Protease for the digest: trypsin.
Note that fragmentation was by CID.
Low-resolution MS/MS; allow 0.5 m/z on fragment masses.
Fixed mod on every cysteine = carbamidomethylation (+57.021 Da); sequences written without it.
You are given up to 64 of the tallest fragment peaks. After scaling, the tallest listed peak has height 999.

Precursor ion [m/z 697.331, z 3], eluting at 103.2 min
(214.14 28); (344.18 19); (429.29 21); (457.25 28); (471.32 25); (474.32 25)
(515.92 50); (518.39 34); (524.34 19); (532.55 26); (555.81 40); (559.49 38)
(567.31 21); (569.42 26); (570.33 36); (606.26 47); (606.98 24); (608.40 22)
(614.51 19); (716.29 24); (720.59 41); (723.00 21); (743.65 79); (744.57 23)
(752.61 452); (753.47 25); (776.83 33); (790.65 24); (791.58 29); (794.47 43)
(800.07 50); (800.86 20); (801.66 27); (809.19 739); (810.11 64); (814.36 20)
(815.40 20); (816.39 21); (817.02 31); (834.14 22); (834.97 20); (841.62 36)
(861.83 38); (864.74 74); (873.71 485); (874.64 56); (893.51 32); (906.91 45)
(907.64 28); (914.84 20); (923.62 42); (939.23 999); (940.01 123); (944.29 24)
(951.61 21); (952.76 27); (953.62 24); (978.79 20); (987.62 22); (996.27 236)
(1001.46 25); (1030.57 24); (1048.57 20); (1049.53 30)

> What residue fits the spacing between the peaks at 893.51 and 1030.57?
Measured gap 137.06 versus residue mass 137.06: a match to histidine (H).

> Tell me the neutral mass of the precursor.
Evaluating 3 × (m/z − 1.00728) gives 2088.971 Da.

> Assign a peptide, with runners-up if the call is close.
VNMELEVTGSHVM(+15.99)EELEK
Chance of being right: 99%

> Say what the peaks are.
518.39 [y4]; 794.47 [y6]; 893.51 [y7]; 1030.57 [y8]; 752.61 [y13^2+]; 809.19 [y14^2+]; 873.71 [y15^2+]; 939.23 [y16^2+]; 996.27 [y17^2+]; 214.14 [b2]; 474.32 [b4]; 716.29 [b6]

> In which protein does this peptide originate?
Flagellar protein FliL (B9G79_02800, A0A1Z3ND25, Bdellovibrio bacteriovorus), residues 107 to 124.

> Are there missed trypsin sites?
Missed cleavages: none.